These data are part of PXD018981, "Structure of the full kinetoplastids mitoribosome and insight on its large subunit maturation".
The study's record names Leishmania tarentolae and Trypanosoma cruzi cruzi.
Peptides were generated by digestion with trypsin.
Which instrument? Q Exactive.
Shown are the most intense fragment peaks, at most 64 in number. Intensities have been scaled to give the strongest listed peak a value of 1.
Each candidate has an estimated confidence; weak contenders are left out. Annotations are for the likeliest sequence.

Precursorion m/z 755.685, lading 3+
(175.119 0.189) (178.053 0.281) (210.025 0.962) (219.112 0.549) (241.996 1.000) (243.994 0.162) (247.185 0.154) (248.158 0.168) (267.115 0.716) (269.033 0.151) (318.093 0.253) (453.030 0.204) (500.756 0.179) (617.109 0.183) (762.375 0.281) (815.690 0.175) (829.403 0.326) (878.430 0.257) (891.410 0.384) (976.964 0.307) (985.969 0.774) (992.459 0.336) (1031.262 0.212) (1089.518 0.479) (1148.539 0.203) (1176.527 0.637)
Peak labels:
| m/z | ion |
|---|---|
| 175.119 | y1 |
| 762.375 | y6 |
| 891.410 | y7 |
| 992.459 | y8 |
| 1089.518 | y9 |
| 878.430 | y14++ |
| 985.969 | y16++ |
| 1176.527 | b9 |
| 976.964 | y16-H2O++ |
| 267.115 | a2 |
| 1148.539 | a9 |
Interpretation: YMSQMLREHPTETTEQQR
Assignment confidence: 0.90
Modified residues: none
Monoisotopic mass: 2264.0314 Da
Cleavages seen: 7 of 17
Precursor neutral mass: 2264.033 Da
Residues the ladder does not order: Y1-M2, S3-Q4, M5-H9, T13-Q17